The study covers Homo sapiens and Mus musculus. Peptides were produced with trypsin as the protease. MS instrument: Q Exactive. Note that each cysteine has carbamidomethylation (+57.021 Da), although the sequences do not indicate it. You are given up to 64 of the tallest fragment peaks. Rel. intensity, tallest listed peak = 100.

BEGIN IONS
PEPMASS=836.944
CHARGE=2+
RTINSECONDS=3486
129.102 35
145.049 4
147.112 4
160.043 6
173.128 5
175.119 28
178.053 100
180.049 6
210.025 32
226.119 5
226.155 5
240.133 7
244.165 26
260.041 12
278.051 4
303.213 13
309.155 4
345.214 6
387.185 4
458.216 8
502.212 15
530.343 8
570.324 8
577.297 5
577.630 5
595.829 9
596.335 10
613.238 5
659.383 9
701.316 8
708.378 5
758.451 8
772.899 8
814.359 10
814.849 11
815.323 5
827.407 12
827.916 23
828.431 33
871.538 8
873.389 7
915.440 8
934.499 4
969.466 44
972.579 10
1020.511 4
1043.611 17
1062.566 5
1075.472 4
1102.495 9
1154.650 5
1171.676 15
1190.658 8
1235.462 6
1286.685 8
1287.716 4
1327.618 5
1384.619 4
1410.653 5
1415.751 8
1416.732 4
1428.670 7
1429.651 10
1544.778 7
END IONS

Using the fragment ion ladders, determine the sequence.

From precursor m/z 836.944 and charge 2+, the neutral mass comes to 1671.873 Da.

Reading the y ions from the C-terminus, with water plus a proton (19.018) as the start:
y1 175.119: +156.101 = R
y2 303.213: +128.094 = K
y4 530.343: +227.130 = a gap, perhaps A + R, or L/I + N, or Q + V
y5 659.383: +129.040 = E
y6 758.451: +99.068 = V
y7 871.538: +113.087 = L/I
y8 972.579: +101.041 = T
y9 1043.611: +71.032 = A
y10 1171.676: +128.065 = Q
y11 1286.685: +115.009 = D
y13 1544.778: +258.093 = a mass that would fit E + E
Delta mass, final y ion to intact peptide (MH+): 128.10 = K

b series, reading in from the N-terminus, initial value a proton (1.007):
b 387.185: +386.178 = residues not identified by this step
b 502.212: +115.027 = D
b 701.316: +199.104 = a gap, perhaps A + Q
b 915.440: +214.124 = a gap, perhaps L/I + T

So far the sequence reads K[gap 258.093]DQATLVE[gap 227.130]KR, with masses in place of the unread parts. L stands for leucine or isoleucine, which have the same mass.

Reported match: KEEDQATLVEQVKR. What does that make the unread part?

258.093: EE, 258.085 by calculation
227.130: QV, 227.127 by calculation
Total: 1671.879 Da calculated, 1671.873 Da from the precursor.

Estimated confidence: 99%
Peak identities: 175.119 -> y1, 240.133 -> b2-H2O, 303.213 -> y2, 387.185 -> b3, 458.216 -> b8²⁺, 502.212 -> b4, 530.343 -> y4, 613.238 -> b5-NH3, 659.383 -> y5, 701.316 -> b6, 708.378 -> y12²⁺, 758.451 -> y6, 772.899 -> y13²⁺, 828.431 -> p-NH3²⁺, 871.538 -> y7, 915.440 -> b8, 972.579 -> y8, 1043.611 -> y9, 1154.650 -> y10-NH3, 1171.676 -> y10, 1286.685 -> y11, 1415.751 -> y12, 1544.778 -> y13
Probable second peptide in the scan: RWDQTADQTPGATPK, charge 2, m/z 836.41; its peaks: 147.112 -> y1, 244.165 -> y2, 345.214 -> y3, 570.324 -> y6, 873.389 -> b7, 1102.495 -> b9